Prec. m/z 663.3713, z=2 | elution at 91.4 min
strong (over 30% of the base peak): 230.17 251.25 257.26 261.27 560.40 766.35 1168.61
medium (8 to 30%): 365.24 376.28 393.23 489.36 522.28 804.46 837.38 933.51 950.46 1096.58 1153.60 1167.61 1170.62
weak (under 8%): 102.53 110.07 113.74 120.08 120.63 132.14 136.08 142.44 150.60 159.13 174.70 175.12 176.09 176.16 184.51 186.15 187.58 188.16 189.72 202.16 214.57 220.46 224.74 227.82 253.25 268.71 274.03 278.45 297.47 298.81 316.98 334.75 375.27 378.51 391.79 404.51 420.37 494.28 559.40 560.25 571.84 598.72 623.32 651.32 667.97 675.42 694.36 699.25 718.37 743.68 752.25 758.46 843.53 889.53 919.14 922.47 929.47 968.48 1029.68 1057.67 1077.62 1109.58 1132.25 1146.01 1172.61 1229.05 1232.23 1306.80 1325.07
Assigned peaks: {"376.28": "y1 +K[TMT6plex]", "489.36": "y2 +L", "560.40": "y3 +A", "675.42": "y4 +D", "804.46": "y5 +E", "933.51": "y6 +E", "393.23": "b1 +[TMT6plex]-Y", "522.28": "b2 +E", "651.32": "b3 +E", "766.35": "b4 +D", "837.38": "b5 +A", "950.46": "b6 +L", "365.24": "a1", "494.28": "a2", "623.32": "a3", "922.47": "a6", "136.08": "immonium Y", "230.17": "intact tag"}
Rank 1: [TMT6plex]-YEEDALK[TMT6plex]
Estimated confidence: leaning
Next best: [TMT6plex]-EYEDALK[TMT6plex], doubtful

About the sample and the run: Source organism: Mytilus galloprovincialis. Sample details: run type: fraction series; material: gills; mixed conditions: control, solvent control (acetone) and TDCPP 10 µg/L at 7 and 28 days; extract: high pH reversed-phase peptide fraction; fraction: fraction 1. For digestion, trypsin was used. The mass spectrometer used for acquisition was LTQ Orbitrap Elite.